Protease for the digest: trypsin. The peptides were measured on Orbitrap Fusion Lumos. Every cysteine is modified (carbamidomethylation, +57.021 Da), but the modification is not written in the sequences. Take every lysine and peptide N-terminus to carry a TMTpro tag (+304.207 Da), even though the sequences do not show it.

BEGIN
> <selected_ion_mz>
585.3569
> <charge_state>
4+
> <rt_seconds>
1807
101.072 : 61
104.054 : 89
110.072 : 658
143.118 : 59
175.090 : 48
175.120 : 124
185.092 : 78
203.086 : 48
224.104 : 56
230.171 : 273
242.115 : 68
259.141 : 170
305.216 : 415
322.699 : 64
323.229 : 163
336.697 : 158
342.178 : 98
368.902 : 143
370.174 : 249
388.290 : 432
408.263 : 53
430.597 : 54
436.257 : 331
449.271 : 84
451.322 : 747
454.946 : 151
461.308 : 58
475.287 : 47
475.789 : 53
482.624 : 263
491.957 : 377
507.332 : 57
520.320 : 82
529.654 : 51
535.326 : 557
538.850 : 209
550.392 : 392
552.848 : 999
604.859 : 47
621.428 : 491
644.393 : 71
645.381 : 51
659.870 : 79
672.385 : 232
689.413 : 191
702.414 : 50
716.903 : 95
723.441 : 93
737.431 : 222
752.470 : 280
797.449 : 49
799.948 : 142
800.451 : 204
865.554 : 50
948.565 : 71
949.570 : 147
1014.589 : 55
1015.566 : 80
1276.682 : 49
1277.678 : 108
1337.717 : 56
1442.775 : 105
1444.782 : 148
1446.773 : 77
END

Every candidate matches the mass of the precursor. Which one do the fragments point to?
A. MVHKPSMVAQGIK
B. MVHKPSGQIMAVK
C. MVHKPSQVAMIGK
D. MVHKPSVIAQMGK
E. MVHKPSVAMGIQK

Answer: B
b and y ion matches: 8 for A, 15 for B, 10 for C, 7 for D and 7 for E.

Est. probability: 0.99
Peak identities:
ion	m/z
imm. Q	101.072
imm. M	104.054
imm. H	110.072
internal MA-CO	175.090
internal PS	185.092
internal MA	203.086
internal PSG-H2O	224.104
internal PSG	242.115
cleaved tag	305.216
b3(2+)	336.697
b4(3+)	368.902
internal PSGQ	370.174
a1	408.263
b1	436.257
b7(3+)	449.271
y1	451.322
b8(3+)	491.957
a2	507.332
b9(3+)	529.654
b2	535.326
y2	550.392
b4(2+)	552.848
y3	621.428
a3	644.393
b3	672.385
b8(2+)	737.431
y4	752.470
y5	865.554